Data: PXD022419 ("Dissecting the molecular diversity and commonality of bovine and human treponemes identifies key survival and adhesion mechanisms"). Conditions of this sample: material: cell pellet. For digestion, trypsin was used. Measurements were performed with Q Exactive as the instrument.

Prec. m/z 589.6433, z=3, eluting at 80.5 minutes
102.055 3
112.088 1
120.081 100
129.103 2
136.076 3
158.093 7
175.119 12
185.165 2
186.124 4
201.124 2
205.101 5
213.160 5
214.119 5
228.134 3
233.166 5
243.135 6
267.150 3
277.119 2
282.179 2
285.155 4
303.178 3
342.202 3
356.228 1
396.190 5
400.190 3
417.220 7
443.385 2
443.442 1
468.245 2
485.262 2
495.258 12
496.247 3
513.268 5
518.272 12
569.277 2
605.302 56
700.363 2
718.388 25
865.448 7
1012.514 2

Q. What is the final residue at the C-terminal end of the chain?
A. Arginine, symbol R.

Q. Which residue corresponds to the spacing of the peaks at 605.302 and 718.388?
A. Taking the difference yields 113.086, in agreement with leucine or isoleucine (L/I), residue mass 113.084.

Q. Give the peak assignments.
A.
175.12,y1
303.18,y3
417.22,y4
518.27,y5
605.30,y6
718.39,y7
865.45,y8
1012.51,y9
513.27,b5
158.09,y1-NH3
400.19,y4-NH3
700.36,y7-H2O
396.19,b4-H2O
495.26,b5-H2O
496.25,b5-NH3
102.06,a1
185.17,int. VI-CO
186.12,int. NV-CO
201.12,int. IS
213.16,int. VI
214.12,int. NV
228.13,int. LN
243.14,int. IE
277.12,int. EF
285.16,int. GLN
342.20,int. VIE
112.09,imm. R-NH3
120.08,imm. F

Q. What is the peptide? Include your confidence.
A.
1) EGLNVIEFFISTNGAR (confidence 0.98)

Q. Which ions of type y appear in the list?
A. y1, y3, y4, y5, y6, y7, y8 and y9.

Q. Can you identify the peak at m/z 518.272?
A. The ion y5 gives the peak at m/z 518.272; it corresponds to the last 5 residues (TNGAR), charge 1+.

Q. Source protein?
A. DNA-directed RNA polymerase subunit beta' (rpoC, A0AAE6M8H3, Treponema phagedenis), residues 732 to 747; number of other genes with the same peptide: 1.

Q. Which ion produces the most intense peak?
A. m/z 120.081 corresponds to imm. F, i.e. the immonium ion of phenylalanine.